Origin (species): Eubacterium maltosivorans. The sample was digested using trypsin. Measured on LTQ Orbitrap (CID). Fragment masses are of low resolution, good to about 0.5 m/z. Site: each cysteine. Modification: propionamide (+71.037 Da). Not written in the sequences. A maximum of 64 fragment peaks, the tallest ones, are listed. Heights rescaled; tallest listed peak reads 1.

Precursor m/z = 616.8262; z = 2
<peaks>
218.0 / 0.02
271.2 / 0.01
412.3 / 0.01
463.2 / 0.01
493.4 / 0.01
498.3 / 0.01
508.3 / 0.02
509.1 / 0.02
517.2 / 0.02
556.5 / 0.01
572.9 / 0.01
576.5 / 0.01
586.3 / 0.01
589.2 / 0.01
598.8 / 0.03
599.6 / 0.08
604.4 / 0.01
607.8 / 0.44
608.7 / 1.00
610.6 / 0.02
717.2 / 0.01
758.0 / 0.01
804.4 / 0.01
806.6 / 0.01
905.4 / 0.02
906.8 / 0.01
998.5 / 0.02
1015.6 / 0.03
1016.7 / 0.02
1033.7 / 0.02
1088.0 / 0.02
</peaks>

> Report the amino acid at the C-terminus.
K, lysine.

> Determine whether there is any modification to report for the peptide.
No, none.

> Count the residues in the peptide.
Residues: 11.

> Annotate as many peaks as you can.
218.0: y2 | 1033.7: y9 | 517.2: y9²⁺ | 998.5: b9-NH3 | 607.8: p-H2O²⁺ | 608.7: p-NH3²⁺

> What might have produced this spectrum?
QAQTSIEKEAK
Posterior probability: 99%

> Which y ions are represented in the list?
y2 and y9.

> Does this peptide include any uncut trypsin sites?
1 altogether: after K8.

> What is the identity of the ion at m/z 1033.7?
m/z 1033.7 is due to y9, that is, the last 9 residues (QTSIEKEAK), charge 1+.

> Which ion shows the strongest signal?
You are looking at p-NH3²⁺ at m/z 608.7, which corresponds to the whole peptide after loss of ammonia.